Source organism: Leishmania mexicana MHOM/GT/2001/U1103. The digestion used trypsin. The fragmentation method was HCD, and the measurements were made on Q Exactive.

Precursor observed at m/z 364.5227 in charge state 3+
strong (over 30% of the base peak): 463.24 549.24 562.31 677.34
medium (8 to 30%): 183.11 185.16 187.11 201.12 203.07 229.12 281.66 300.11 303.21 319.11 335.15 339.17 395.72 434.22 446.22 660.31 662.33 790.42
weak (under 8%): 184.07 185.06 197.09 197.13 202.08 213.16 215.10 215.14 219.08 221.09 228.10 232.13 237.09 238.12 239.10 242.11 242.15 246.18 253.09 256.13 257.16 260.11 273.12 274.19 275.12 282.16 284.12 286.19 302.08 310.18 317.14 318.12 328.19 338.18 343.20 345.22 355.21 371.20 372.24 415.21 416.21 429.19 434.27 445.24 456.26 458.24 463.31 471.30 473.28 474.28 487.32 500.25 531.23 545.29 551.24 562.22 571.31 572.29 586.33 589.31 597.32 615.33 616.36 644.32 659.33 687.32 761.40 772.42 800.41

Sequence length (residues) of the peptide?
Residues: 9.

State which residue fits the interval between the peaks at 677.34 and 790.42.
Taking the difference yields 113.08, in agreement with leucine or isoleucine (L/I), residue mass 113.08.

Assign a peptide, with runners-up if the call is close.
DSVLDVC[Carbamidomethyl]RK
Estimated confidence: 0.99

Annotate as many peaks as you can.
303.21 y2
463.24 y3
232.13 y3++
562.31 y4
281.66 y4++
677.34 y5
339.17 y5++
790.42 y6
395.72 y6++
203.07 b2
286.19 y2-NH3
445.24 y3-H2O
446.22 y3-NH3
545.29 y4-NH3
659.33 y5-H2O
660.31 y5-NH3
772.42 y6-H2O
185.06 b2-H2O
284.12 b3-H2O
185.16 internal-VL-CO
187.11 internal-SV
201.12 internal-LD-CO
213.16 internal-VL
215.10 internal-DV
229.12 internal-LD
260.11 internal-VC[Carbamidomethyl]
317.14 internal-C[Carbamidomethyl]R
328.19 internal-VLD
416.21 internal-VC[Carbamidomethyl]R
531.23 internal-DVC[Carbamidomethyl]R

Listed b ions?
b2.

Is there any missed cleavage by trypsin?
Cleavage did not occur after R8; the total is 1.

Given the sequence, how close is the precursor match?
Calculated m/z 364.5220 implies an error of +2.0 ppm.